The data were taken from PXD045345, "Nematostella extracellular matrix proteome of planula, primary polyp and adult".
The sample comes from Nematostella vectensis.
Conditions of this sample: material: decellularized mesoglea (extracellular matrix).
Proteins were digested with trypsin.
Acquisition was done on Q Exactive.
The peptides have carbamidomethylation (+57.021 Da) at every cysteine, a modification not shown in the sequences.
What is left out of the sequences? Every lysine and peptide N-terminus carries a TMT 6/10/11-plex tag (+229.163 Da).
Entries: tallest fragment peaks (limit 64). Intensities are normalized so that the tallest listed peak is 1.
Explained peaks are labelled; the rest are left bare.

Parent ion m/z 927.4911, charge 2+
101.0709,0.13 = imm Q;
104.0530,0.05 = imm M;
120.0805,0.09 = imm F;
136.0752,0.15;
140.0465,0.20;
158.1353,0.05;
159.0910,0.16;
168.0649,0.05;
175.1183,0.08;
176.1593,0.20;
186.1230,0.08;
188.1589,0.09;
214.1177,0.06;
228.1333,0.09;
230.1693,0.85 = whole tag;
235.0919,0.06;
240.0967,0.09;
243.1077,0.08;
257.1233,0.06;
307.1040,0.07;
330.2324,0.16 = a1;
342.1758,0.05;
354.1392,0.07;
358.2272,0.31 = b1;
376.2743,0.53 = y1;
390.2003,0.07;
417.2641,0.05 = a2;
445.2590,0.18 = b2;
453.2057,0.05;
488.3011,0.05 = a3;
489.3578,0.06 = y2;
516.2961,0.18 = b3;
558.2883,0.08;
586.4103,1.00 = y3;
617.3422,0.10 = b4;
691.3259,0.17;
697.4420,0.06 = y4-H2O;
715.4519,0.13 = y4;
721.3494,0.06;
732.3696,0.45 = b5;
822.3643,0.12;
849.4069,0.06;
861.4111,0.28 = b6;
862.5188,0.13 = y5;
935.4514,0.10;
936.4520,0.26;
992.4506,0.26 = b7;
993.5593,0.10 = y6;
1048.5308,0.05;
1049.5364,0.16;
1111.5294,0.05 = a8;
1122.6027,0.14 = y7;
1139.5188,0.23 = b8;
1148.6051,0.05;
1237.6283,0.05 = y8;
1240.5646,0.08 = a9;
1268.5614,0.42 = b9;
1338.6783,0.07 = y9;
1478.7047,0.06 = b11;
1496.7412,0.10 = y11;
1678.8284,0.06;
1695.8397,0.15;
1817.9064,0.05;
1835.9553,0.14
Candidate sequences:
- QSATDEMFEPLK (0.99)
Formula: C76[13C]8H134N16[15N]2O26S
Theoretical neutral mass: 1852.9646 Da
Mass error: +1.6 ppm
Explained intensity: 66%
Bond coverage: 11 of 11
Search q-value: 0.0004
Taxon: Nematostella vectensis
Order not shown by the fragments: none